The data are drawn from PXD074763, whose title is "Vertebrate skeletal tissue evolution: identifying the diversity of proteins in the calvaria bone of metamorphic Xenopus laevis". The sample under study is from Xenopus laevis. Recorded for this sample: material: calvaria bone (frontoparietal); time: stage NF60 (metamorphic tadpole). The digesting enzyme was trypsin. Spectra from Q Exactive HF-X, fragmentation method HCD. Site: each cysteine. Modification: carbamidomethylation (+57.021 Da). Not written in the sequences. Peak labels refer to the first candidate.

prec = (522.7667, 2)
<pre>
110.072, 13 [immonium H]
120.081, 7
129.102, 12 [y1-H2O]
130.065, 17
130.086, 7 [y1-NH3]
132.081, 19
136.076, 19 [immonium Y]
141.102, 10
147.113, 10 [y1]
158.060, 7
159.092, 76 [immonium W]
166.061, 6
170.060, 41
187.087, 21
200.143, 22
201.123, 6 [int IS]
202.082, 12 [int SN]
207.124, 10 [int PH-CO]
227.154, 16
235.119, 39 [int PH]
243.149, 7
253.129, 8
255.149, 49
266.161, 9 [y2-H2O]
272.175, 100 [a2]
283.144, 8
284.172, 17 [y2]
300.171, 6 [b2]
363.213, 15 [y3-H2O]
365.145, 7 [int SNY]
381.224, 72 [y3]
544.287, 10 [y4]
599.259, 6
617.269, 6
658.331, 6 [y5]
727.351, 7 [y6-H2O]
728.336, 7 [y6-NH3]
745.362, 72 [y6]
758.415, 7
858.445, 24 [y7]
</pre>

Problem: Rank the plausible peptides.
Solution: WISNYPHK
Probability correct: 99%